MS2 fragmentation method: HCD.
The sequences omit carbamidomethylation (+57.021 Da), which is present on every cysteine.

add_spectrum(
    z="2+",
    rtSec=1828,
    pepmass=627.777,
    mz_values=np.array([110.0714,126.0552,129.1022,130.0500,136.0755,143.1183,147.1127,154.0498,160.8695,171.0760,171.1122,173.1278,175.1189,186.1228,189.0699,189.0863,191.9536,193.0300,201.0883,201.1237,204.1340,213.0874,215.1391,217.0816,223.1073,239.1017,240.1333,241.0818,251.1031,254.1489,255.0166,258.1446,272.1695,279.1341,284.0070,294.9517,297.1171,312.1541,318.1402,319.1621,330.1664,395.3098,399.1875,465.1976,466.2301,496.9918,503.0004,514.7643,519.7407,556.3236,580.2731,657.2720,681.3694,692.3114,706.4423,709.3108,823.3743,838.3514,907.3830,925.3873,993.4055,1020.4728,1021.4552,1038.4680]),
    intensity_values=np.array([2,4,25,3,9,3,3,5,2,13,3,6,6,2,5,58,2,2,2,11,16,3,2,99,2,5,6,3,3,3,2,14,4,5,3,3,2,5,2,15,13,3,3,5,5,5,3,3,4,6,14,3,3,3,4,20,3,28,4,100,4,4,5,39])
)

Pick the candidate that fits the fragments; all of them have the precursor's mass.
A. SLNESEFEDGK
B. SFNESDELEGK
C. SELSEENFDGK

C, peptide SELSEENFDGK.

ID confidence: firm
Peak identities: [(129.1022, "y1-H2O"), (147.1127, "y1"), (173.1278, "internal LS-CO"), (186.1228, "y2-H2O"), (189.0863, "a2"), (201.1237, "internal LS"), (204.1340, "y2"), (217.0816, "b2"), (312.1541, "b3-H2O"), (319.1621, "y3"), (330.1664, "b3"), (399.1875, "b4-H2O"), (466.2301, "y4"), (519.7407, "y9^2+"), (580.2731, "y5"), (657.2720, "b6-H2O"), (709.3108, "y6"), (838.3514, "y7"), (907.3830, "y8-H2O"), (925.3873, "y8"), (1020.4728, "y9-H2O"), (1021.4552, "y9-NH3"), (1038.4680, "y9")]